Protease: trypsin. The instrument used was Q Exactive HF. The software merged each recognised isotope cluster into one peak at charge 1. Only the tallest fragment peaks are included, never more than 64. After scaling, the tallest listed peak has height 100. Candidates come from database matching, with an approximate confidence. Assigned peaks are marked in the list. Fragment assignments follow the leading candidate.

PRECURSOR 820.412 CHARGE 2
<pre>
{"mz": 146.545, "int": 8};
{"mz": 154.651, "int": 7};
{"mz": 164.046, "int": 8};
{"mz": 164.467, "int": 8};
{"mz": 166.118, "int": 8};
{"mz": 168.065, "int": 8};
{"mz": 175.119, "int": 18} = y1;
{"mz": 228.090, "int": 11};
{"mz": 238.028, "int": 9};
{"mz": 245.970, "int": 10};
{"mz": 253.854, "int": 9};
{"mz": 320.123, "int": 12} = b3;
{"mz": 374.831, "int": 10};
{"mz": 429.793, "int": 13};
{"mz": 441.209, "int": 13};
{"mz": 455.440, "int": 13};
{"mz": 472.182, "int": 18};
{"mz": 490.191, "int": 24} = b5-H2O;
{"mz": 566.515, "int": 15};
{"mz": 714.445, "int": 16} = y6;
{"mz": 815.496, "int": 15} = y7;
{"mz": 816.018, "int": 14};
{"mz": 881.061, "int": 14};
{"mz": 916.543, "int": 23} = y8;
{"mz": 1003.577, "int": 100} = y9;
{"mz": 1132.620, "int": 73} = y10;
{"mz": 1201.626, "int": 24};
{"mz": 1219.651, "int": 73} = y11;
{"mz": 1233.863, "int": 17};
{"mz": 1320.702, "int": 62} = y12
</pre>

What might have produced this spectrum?
DGFTSESTTLEALLR
Reliability: 99%

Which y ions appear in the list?
y1, y6, y7, y8, y9, y10, y11 and y12.

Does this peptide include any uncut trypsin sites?
None.

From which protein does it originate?
Zinc finger protein DPF3 (Dpf3, P58269), residues 109 to 123.